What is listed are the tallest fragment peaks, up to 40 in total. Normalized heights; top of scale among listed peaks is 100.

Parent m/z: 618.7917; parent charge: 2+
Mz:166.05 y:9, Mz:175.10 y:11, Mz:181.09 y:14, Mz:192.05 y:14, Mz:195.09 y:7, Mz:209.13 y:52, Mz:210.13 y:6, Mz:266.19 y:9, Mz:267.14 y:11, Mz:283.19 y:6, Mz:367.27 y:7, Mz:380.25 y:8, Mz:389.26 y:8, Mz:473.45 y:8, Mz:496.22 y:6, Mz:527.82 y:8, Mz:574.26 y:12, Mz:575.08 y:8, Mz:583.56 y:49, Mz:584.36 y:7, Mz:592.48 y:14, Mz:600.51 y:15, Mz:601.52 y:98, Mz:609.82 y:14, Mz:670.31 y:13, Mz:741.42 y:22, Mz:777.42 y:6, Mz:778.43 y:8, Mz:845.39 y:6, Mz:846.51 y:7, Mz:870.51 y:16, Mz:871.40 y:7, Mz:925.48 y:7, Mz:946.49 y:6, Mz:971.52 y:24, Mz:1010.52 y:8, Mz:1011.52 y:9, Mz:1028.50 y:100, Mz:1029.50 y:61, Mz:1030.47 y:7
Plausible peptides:
1) AHGTEAGFYGAR	99%
Molecular formula: C54H77N17O17
Calculated monoisotopic mass: 1235.5683 Da
Mass error: +0.4 ppm
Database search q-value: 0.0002
Order not fixed by the main ion series: G7-A11
Fragment assignments: 175.10 = y1 | 181.09 = a2 | 209.13 = b2 | 266.19 = b3 | 367.27 = b4 | 496.22 = b5 | 574.26 = y11-18(2+) | 583.56 = y11(2+) | 609.82 = precursor-18(2+) | 670.31 = y6 | 741.42 = y7 | 870.51 = y8 | 871.40 = y8 13C | 971.52 = y9 | 1010.52 = y10-18 | 1011.52 = y10-17 | 1028.50 = y10 | 1029.50 = y10 13C

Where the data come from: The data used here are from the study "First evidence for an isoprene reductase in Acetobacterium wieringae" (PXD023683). Recorded for this sample: organism: enrichment culture (Acetobacterium wieringae and Comamonas sp.); material: cells; medium: H2/bicarbonate minimal medium; treatment: no isoprene; time: 10 days. Peptides were generated by digestion with trypsin. Note that the data were acquired on Orbitrap Fusion Lumos with HCD fragmentation. The fragment scans are low resolution (about ±0.5 m/z).